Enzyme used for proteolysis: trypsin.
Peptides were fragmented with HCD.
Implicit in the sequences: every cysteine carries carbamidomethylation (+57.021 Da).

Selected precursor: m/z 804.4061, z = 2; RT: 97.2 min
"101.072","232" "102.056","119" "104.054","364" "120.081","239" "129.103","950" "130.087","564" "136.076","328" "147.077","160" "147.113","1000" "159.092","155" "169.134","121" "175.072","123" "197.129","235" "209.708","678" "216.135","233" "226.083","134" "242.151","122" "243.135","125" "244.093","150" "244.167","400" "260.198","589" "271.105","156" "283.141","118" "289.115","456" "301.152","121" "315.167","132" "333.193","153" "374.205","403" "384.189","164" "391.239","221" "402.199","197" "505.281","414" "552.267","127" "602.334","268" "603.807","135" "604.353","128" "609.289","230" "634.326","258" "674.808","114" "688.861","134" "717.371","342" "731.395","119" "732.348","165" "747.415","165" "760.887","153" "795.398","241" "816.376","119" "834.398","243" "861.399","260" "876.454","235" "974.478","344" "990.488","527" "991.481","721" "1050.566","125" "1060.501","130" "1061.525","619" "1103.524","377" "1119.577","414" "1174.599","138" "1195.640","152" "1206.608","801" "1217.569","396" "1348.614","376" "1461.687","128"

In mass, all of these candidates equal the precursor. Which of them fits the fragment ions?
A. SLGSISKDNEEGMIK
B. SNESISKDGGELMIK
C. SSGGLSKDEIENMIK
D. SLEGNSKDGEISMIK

C, namely SSGGLSKDEIENMIK. Matches (b and y ions) = 9 for A, 12 for B, 27 for C and 9 for D.

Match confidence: firm, 99%
Peak labels:
y1+ 147.113
y2+ 260.198
y3+ 391.239
y4+ 505.281
y5+ 634.326
y6+ 747.415
y7+ 876.454
y8+ 991.481
y9+ 1119.577
y10+ 1206.608
y10++ 603.807
y12++ 688.861
y13++ 717.371
y14++ 760.887
b2+ 175.072
b4+ 289.115
b5+ 402.199
b8+ 732.348
b9+ 861.399
b10+ 974.478
b11+ 1103.524
b11++ 552.267
b12+ 1217.569
b12++ 609.289
b13+ 1348.614
b13++ 674.808
b14+ 1461.687
y1-H2O+ 129.103
y1-NH3+ 130.087
b4-H2O+ 271.105
b5-H2O+ 384.189
a2+ 147.077
a5+ 374.205
precursor-H2O++ 795.398
int SK 216.135
int EN-H2O 226.083
int EI 243.135
int EN 244.093
int SGGL 315.167
immonium E 102.056
immonium M 104.054